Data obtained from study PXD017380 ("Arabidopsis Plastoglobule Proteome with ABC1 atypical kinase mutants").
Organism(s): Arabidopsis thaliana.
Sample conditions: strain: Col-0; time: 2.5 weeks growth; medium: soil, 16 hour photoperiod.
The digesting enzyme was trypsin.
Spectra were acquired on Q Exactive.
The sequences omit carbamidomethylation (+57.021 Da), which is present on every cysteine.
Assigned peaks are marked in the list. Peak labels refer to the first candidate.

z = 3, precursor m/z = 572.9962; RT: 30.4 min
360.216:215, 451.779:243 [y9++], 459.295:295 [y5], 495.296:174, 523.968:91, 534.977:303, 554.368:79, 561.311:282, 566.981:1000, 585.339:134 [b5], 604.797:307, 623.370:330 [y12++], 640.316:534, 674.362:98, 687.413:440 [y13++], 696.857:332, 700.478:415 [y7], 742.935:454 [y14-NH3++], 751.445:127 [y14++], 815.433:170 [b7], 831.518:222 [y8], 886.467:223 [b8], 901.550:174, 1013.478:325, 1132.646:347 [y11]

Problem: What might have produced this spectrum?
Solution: NTQKITEAMKLVAAAK, 99%

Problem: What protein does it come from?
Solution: ATP synthase gamma chain 1, chloroplastic (ATPC1, Q01908), residues 65 to 80 (not unique: other genes encoding it, 1).